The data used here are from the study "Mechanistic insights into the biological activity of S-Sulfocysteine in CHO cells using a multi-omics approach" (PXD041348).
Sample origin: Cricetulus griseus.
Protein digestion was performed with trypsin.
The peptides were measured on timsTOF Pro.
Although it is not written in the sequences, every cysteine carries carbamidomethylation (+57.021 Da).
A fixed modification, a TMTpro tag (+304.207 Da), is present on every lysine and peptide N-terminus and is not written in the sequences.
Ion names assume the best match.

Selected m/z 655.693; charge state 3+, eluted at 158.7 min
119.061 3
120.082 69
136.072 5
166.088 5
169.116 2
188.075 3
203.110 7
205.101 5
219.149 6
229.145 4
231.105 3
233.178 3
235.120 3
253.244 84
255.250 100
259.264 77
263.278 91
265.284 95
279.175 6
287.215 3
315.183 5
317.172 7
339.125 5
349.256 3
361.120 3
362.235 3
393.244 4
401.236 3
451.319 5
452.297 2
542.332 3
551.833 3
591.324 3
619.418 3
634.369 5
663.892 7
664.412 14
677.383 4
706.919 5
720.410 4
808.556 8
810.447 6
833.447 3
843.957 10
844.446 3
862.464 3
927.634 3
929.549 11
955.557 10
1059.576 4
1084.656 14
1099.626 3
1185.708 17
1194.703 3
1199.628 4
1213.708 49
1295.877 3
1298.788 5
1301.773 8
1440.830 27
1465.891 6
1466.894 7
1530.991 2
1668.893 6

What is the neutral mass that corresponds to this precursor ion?
That works out to 1964.057 Da: (m/z − 1.00728) × 3.

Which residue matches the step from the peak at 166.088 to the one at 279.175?
gap=113.087; residue=leucine or isoleucine (L/I); residue mass=113.084

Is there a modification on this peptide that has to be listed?
None.

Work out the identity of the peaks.
y1 = 166.088, y2 = 279.175, b2 = 808.556, b4 = 1084.656, b5 = 1213.708, b6^2 = 663.892, b7 = 1440.830, b9^2 = 843.957, b9-H2O = 1668.893, a3 = 927.634, a5 = 1185.708, int. NMD = 361.120, imm. F = 120.082

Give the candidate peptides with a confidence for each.
AKFEELNMDLF, 99%

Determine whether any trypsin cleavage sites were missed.
Cleavage did not occur after K2; the total is 1.

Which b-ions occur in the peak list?
b2, b4, b5, b6, b7 and b9.